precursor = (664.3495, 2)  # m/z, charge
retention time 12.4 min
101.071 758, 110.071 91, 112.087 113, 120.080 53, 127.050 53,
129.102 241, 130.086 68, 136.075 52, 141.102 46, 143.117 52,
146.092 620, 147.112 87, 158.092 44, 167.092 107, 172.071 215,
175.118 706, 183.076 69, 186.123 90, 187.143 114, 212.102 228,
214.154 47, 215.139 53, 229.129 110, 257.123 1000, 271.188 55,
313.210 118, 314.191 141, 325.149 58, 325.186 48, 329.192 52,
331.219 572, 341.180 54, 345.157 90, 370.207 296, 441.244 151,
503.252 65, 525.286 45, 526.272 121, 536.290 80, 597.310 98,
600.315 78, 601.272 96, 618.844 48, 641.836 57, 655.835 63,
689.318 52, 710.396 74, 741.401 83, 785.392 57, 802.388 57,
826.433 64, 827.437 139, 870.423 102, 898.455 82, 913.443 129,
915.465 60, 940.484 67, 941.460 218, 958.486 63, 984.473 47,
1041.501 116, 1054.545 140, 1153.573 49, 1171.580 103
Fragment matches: 175.118 y1 +R | 331.219 y2 +R | 958.486 y8 | 536.290 y9(2+) +I | 600.315 y10(2+) +Q | 257.123 b2 +(cam)-AQ | 370.207 b3 +I | 441.244 b4 +A | 601.272 b5 +C(cam) | 785.392 b7 +LA | 1153.573 b10 +PDR | 158.092 y1-17 | 313.210 y2-18 | 314.191 y2-17 | 525.286 y4-18 | 526.272 y4-17 | 597.310 y5-17 | 710.396 y6-17 | 870.423 y7-17 | 941.460 y8-17 | 1054.545 y9-17 | 101.071 a1 | 229.129 a2 | 655.835 p-17(2+) | 345.157 int(IAC(cam)) | 112.087 immonium R-17
Top hit: (cam)-AQIAC(cam)LAPDRR
Estimated probability: 90%
Not ruled out: none in contention
Modified residues: carbamidomethylation on the N-terminus and carbamidomethylation on C5; Formula: C54H94N20O17S; Monoisotopic mass: 1326.6827 Da; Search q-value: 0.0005; Measured neutral mass: 1326.684 Da; Order not shown by the fragments: L6-A7, P8-D9

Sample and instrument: The protein sample was treated with trypsin for digestion. Which instrument and fragmentation? Q Exactive HF and HCD.